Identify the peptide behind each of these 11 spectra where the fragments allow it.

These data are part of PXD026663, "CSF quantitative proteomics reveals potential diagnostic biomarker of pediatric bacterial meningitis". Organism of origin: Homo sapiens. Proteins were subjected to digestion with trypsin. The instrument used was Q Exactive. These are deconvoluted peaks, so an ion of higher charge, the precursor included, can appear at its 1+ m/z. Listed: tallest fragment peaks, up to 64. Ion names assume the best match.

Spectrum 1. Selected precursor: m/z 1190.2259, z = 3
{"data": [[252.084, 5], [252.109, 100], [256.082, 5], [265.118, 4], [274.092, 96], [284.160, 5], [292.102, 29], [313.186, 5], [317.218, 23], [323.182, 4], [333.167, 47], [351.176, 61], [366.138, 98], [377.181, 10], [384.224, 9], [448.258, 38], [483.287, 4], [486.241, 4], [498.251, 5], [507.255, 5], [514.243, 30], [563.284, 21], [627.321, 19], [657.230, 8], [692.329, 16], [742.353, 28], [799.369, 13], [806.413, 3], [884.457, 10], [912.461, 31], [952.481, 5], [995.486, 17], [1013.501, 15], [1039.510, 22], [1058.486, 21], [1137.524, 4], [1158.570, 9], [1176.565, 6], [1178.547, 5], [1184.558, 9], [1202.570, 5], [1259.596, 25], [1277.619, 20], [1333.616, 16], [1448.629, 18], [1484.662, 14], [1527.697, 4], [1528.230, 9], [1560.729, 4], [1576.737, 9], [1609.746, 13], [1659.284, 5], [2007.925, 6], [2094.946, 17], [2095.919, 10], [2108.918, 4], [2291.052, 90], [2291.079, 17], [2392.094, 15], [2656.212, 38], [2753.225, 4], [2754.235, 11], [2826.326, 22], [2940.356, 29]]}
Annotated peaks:
- b(2), 252.109
- int. TY, 265.118
- int. PVS, 284.160
- y(3), 317.218
- a(3), 323.182
- b(3)-H2O, 333.167
- b(3), 351.176
- int. NVY, 377.181
- y(4), 448.258
- b(9)-H2O(2+), 498.251
- b(9)(2+), 507.255
- b(4), 514.243
- y(5), 563.284
- b(5), 627.321
- y(6), 692.329
- b(6), 742.353
- b(7), 799.369
- a(8), 884.457
- b(8), 912.461
- y(8), 952.481
- b(9)-H2O, 995.486
- b(9), 1013.501
- y(9), 1039.510
- y(20)-NH3(2+), 1137.524
- b(10)-H2O, 1158.570
- b(10), 1176.565
- y(10)-H2O, 1184.558
- y(10), 1202.570
- b(11)-H2O, 1259.596
- b(11), 1277.619
- y(11), 1333.616
- y(12), 1448.629
- y(27)(2+), 1527.697
- b(27)(2+), 1560.729
- y(13), 1576.737
- y(17), 2007.925
- y(18), 2094.946
- y(20), 2291.052
- y(21), 2392.094
- y(23), 2656.212
- y(25), 2826.326
Call: HNVYIN(deam)GITYTPVSSTNEKDMYSFLEDMGLK with an M+1 precursor
Probability correct: 90%
Chemical formula: C158H239N37O53S2; Monoisotopic mass: 3566.6585 Da; Bonds covered: 22 of 30; Residues the ladder does not order: H1-N2, P12-V13, S15-E18, F24-L25, G29-K31

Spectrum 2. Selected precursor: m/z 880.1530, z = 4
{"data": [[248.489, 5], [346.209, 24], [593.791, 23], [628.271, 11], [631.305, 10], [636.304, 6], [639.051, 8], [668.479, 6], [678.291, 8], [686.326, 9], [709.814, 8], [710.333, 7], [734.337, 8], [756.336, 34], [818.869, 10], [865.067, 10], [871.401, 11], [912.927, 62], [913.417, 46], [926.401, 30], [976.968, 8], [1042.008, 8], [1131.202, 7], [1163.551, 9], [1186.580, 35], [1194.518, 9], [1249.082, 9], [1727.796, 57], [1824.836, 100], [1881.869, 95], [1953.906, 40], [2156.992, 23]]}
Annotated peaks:
- y(4), 346.209
- y(13)(2+), 593.791
- int. P(ox)GDRGE, 628.271
- y(7), 631.305
- y(15)(2+), 686.326
- b(16)(2+), 709.814
- b(8), 756.336
- b(18)(2+), 818.869
- y(20)(2+), 912.927
- b(10), 926.401
- y(22)(2+), 976.968
- y(13), 1186.580
- y(19), 1727.796
- y(20), 1824.836
- y(21), 1881.869
- y(24), 2156.992
Call: GAP(ox)GDRGEP(ox)GPP(ox)GPAGFAGPP(ox)GADGQP(ox)GAKGEP(ox)GDAGAK
Probability correct: 35%

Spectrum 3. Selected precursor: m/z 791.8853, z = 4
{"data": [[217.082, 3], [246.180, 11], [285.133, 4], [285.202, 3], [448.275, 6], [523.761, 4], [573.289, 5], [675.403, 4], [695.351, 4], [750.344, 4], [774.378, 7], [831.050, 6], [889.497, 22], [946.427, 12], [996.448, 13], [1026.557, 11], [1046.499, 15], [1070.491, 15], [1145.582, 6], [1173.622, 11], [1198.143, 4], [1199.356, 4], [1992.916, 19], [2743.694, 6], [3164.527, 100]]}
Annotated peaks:
- y(2), 246.180
- y(4), 448.275
- b(8)(2+), 523.761
- b(9)(2+), 573.289
- y(6), 675.403
- y(8), 889.497
- y(16)(2+), 946.427
- b(16)(2+), 996.448
- y(9), 1026.557
- b(8), 1046.499
- b(9), 1145.582
- y(10), 1173.622
- parent, 3164.527
Call: GKWERP(ox)FEVKDTEEEDFHVDQVTTVK
Probability correct: 30%
Runners-up: GKW(ox)ERPFEVKDTEEEDFHVDQVTTVK (10%)

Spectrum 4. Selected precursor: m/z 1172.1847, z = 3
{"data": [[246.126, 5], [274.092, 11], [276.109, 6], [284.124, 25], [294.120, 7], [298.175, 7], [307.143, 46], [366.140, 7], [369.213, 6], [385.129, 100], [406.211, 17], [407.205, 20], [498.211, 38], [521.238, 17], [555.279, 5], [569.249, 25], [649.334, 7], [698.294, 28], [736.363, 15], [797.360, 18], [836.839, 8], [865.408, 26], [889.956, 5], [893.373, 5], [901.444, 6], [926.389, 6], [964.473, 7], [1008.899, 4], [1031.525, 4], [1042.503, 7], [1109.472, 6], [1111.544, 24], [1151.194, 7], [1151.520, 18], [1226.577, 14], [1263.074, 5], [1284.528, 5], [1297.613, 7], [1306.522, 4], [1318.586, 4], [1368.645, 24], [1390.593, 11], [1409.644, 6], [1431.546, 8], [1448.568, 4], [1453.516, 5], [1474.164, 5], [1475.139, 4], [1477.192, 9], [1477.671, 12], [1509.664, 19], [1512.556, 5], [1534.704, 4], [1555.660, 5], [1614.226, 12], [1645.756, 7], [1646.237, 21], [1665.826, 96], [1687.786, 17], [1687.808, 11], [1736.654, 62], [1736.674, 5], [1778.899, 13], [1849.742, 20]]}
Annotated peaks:
- int. PAD, 284.124
- int. LPS, 298.175
- y(2), 307.143
- int. PSLA, 369.213
- b(3), 385.129
- y(3), 406.211
- b(4), 498.211
- y(4), 521.238
- int. PSLAAD, 555.279
- b(5), 569.249
- y(5), 649.334
- b(6), 698.294
- y(6), 736.363
- b(7), 797.360
- y(7), 865.408
- y(16)(2+), 889.956
- b(8), 926.389
- y(8), 964.473
- b(18)-NH3(2+), 1008.899
- y(19)(2+), 1031.525
- b(20)(2+), 1109.472
- y(9), 1111.544
- y(10), 1226.577
- y(11), 1297.613
- y(12), 1368.645
- b(12), 1453.516
- y(15), 1665.826
- b(15), 1736.654
- y(16), 1778.899
- b(16), 1849.742
Call: SHC(cam)IAEVENDEM(ox)PADLPSLAADFVESKDVC(cam)K with a sodium ion in place of a proton (+21.982 Da); the site is not settled
Probability correct: 85%

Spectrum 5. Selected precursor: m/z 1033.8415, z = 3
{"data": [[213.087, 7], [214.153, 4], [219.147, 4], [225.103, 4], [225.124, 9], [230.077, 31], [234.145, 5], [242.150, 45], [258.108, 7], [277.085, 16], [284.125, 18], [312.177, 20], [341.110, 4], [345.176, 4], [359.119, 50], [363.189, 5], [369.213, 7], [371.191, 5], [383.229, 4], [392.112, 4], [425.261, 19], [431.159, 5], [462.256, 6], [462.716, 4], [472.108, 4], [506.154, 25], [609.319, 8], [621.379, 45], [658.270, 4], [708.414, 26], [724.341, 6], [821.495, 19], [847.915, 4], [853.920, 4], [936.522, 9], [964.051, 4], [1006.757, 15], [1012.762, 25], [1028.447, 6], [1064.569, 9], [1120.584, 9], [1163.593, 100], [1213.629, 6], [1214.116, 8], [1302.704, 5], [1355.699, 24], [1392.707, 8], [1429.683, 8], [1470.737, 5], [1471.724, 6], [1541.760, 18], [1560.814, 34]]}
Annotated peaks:
- a(2), 214.153
- b(2)-NH3, 225.124
- b(2), 242.150
- y(2), 312.177
- b(3), 371.191
- y(3), 425.261
- y(5), 621.379
- y(6), 708.414
- y(7), 821.495
- y(8), 936.522
- y(9), 1064.569
- y(20)(2+), 1120.584
- y(21)(2+), 1213.629
- y(12), 1355.699
- y(25)(2+), 1429.683
- y(13), 1470.737
- y(14), 1541.760
Call: LQETSN(deam)WLLSQ(deam)QQADGSFQDLSPVIHR
Probability correct: 25%
Runners-up: LQETSN(deam)WLLSQQQADGSFQDLSPVIHR with an M+1 precursor (20%); LQETSN(deam)WLLSQQ(deam)QADGSFQDLSPVIHR (20%); LQETSN(deam)WLLSQQQ(deam)ADGSFQDLSPVIHR (15%)

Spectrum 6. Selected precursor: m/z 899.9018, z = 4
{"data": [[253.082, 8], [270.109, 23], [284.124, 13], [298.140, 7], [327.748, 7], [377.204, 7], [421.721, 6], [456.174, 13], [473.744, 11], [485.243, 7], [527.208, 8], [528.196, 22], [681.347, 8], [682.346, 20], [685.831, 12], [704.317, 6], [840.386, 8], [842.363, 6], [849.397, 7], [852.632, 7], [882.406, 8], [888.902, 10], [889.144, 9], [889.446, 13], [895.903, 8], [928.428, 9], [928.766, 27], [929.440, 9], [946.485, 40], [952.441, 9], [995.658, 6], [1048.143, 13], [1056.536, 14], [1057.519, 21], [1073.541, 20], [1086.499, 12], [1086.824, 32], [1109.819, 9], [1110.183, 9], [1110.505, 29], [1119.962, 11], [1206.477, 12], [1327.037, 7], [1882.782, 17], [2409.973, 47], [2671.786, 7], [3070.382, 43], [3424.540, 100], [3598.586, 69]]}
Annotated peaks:
- b(2), 270.109
- int. PAD, 284.124
- y(3), 377.204
- b(4), 456.174
- y(9)(2+), 473.744
- b(5), 527.208
- int. PGEED, 528.196
- y(16)-NH3(2+), 849.397
- y(27)(3+), 928.428
- y(27)(3+)+i, 928.766
- y(9), 946.485
- y(10)-H2O, 1056.536
- y(10)-NH3, 1057.519
- b(19), 1882.782
- b(24), 2409.973
- y(30), 3070.382
- y(34), 3424.540
Call: (cam)-DPADASEAHESSSRGEAGAPGEEDIQGPTKADTEK
Probability correct: 25%
Runners-up: D(cam)PADASEAHESSSRGEAGAPGEEDIQGPTKADTEK (10%)

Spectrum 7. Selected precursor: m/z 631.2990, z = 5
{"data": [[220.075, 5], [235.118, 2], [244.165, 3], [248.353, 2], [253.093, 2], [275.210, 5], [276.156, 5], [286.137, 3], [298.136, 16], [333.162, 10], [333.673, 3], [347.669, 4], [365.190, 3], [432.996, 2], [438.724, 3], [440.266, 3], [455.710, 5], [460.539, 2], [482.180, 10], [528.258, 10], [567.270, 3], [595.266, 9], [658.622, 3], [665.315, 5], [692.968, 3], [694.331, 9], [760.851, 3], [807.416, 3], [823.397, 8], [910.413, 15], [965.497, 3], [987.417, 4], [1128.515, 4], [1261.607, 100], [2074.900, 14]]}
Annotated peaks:
- a(2), 220.075
- int. PH, 235.118
- b(5)(2+), 298.136
- y(4)(2+), 333.162
- b(6)(2+), 347.669
- y(2), 365.190
- b(8)-H2O(2+), 438.724
- y(7)(2+), 455.710
- b(4), 482.180
- y(3), 528.258
- a(5), 567.270
- b(5), 595.266
- y(17)(3+), 658.622
- y(4), 665.315
- b(6), 694.331
- y(13)(2+), 760.851
- b(7), 807.416
- y(7), 910.413
- b(9), 965.497
- y(17)(2+), 987.417
- y(9), 1128.515
- y(18), 2074.900
Call: C(cam)SPHLVLSALTSDNHGATYAFSGTHYW(kyn)R
Probability correct: 85%
Chemical formula: C139H202N40O43S; Monoisotopic mass: 3151.4570 Da; Bonds covered: 13 of 27; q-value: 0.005; Residues the ladder does not order: C1-H4, S8-A9, S12-H15, G16-Y19, A20-F21, S22-T24, W27-R28

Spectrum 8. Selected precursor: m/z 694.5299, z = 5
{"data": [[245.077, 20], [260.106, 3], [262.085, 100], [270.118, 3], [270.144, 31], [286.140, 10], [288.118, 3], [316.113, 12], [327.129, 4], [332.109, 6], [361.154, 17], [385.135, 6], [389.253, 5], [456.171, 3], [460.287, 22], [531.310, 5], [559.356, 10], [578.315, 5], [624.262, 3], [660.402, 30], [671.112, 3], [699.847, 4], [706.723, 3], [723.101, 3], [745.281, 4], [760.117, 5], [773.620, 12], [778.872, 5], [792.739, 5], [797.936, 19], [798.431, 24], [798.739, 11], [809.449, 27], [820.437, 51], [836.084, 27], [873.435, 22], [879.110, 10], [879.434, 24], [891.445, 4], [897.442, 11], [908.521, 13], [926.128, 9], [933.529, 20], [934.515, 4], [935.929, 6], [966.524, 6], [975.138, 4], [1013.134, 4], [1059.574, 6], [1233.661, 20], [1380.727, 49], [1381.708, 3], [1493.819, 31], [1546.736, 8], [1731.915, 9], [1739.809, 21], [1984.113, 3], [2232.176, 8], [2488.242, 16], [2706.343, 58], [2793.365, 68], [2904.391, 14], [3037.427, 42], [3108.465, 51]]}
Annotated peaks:
- int. DE, 245.077
- int. C(cam)V, 260.106
- b(2), 262.085
- int. VAD, 286.140
- int. ESA, 288.118
- int. ADE, 316.113
- int. DES, 332.109
- b(3), 361.154
- y(3), 389.253
- y(4), 460.287
- y(9)(2+), 531.310
- y(5), 559.356
- y(6), 660.402
- b(7)-H2O, 745.281
- y(14)(2+), 797.936
- y(14)(2+)+i, 798.431
- y(7), 820.437
- y(21)(3+), 836.084
- y(22)(3+), 879.110
- y(8), 933.529
- y(17)(2+), 966.524
- y(11), 1233.661
- y(12), 1380.727
- y(13), 1493.819
- y(15), 1731.915
- y(19), 2232.176
- y(21)-H2O, 2488.242
- y(23), 2706.343
- y(24), 2793.365
- y(25)-H2O, 2904.391
- y(26), 3037.427
- y(27), 3108.465
Call: TC(cam)VADESAENC(cam)DK(cam)SLHTLFGDKLC(cam)TVATLR
Probability correct: 40%
Runners-up: TC(cam)VADESAENC(cam)D(cam)KSLHTLFGDKLC(cam)TVATLR (15%); TC(cam)VADESAE(cam)NC(cam)DKSLHTLFGDKLC(cam)TVATLR (15%)

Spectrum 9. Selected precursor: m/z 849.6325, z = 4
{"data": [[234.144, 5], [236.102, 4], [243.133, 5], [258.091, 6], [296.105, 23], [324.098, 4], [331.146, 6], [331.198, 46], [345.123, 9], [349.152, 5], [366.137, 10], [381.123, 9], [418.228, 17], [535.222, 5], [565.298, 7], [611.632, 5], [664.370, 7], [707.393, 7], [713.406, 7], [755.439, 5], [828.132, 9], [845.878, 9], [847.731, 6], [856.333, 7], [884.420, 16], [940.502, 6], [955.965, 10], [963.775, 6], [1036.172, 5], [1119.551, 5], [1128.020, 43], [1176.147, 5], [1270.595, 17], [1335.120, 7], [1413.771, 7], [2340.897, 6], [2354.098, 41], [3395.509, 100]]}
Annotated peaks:
- y(2), 234.144
- int. PC(cam), 258.091
- int. C(cam)Y-CO, 296.105
- int. C(cam)Y, 324.098
- y(3), 331.198
- b(3), 345.123
- int. GYQ, 349.152
- int. C(cam)YG, 381.123
- y(4), 418.228
- y(5), 565.298
- y(6), 664.370
- b(7), 856.333
- y(8), 940.502
- y(19)(2+), 1128.020
- y(21)(2+), 1270.595
- y(20), 2354.098
- parent, 3395.509
Call: SPC(cam)YGYQWVSEEHEEAHH(cam)TAYLVFSPSK
Probability correct: 10%
Runners-up: SPC(cam)YGYQWVSEEH(cam)EEAHHTAYLVFSPSK (10%); SPC(cam)YGYQWVSEEHEEAH(cam)HTAYLVFSPSK (10%)

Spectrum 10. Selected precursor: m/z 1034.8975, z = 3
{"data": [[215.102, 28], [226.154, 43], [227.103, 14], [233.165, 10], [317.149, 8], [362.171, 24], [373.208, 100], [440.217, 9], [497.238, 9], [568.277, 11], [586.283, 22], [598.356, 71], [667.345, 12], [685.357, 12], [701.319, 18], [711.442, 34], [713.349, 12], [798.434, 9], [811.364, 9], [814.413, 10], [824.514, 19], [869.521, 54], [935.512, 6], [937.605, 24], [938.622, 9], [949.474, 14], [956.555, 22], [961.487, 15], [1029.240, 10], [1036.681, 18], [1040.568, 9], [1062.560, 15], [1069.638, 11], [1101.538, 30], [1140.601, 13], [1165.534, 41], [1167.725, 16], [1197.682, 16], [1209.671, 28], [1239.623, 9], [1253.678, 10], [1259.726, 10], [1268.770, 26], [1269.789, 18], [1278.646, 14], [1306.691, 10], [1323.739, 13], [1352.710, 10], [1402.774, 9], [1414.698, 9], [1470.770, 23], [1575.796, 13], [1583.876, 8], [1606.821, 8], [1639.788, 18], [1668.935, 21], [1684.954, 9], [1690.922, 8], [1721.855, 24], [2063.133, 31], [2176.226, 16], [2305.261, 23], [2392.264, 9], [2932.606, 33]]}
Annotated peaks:
- int. PK, 226.154
- int. PE, 227.103
- y(3), 373.208
- b(5)-H2O, 440.217
- b(6)-H2O, 568.277
- b(6), 586.283
- y(5), 598.356
- b(7)-H2O, 667.345
- b(7), 685.357
- y(6), 711.442
- b(8), 798.434
- y(7), 824.514
- y(8), 937.605
- parent-NH3(3+), 1029.240
- y(9), 1036.681
- b(10), 1040.568
- y(10), 1167.725
- y(21)(2+), 1209.671
- y(11), 1268.770
- b(15), 1606.821
- y(15), 1690.922
- b(16), 1721.855
- y(18), 2063.133
- y(19), 2176.226
- y(20), 2305.261
- b(22), 2392.264
- y(26), 2932.606
Call: VAEGTQVLELPFKGDDITMVLILPKPEK + a sodium ion in place of a proton (+21.982 Da) (site open)
Probability correct: 90%

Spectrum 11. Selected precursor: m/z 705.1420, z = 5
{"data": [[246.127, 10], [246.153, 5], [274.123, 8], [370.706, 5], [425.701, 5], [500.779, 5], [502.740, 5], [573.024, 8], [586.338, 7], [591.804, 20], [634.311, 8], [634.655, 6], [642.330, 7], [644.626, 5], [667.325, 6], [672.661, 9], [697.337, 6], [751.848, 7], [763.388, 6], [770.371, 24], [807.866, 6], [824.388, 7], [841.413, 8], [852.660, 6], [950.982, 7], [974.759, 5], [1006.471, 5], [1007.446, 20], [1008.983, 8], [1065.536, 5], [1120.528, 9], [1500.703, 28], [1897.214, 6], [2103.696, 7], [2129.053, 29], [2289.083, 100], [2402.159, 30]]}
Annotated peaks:
- int. LC(cam)-CO, 246.127
- y(2), 246.153
- int. LC(cam), 274.123
- y(8)(2+), 502.740
- y(16)(3+), 634.311
- y(17)(3+), 672.661
- y(6), 770.371
- y(7)-NH3, 824.388
- y(7), 841.413
- y(16)(2+), 950.982
- b(8), 1007.446
- b(9), 1120.528
- y(18), 2129.053
- y(19), 2289.083
- y(20), 2402.159
Call: N(deam)LNEKDYELLC(cam)LDGTRKPVEEYANC(cam)HLAR
Probability correct: 25%
Runners-up: NLN(deam)EKDYELLC(cam)LDGTRKPVEEYANC(cam)HLAR (15%)